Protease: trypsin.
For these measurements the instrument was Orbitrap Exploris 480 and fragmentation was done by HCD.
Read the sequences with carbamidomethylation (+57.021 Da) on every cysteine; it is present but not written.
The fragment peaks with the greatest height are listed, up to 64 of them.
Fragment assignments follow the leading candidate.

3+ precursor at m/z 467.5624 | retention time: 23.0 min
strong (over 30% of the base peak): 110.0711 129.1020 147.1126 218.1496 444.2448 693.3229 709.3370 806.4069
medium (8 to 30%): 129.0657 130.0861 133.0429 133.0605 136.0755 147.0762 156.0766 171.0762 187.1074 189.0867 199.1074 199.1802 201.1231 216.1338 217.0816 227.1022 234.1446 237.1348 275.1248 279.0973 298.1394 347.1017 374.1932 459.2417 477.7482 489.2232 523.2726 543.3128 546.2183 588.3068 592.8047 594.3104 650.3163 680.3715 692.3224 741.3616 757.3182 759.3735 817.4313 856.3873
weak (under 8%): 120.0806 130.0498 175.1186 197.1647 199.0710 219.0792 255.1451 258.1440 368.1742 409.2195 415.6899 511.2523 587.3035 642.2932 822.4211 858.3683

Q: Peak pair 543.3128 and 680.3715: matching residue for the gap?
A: Between the peaks lies a gap of 137.0587, matching histidine (H), for which the residue mass is 137.0589.

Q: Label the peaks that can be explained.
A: 147.1126 is y(1), 218.1496 is y(2), 444.2448 is y(4), 543.3128 is y(5), 680.3715 is y(6), 817.4313 is y(7), 409.2195 is y(7)²⁺, 477.7482 is y(8)²⁺, 592.8047 is y(10)²⁺, 650.3163 is y(11)²⁺, 217.0816 is b(2), 858.3683 is b(7), 129.1020 is y(1)-H2O, 130.0861 is y(1)-NH3, 201.1231 is y(2)-NH3, 199.0710 is b(2)-H2O, 189.0867 is a(2), 298.1394 is int. PEA, 368.1742 is int. MVH, 374.1932 is int. VHH, 511.2523 is int. VHHH, 110.0711 is immonium H

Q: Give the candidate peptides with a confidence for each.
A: TDMVHHHVPEAK, probability 99%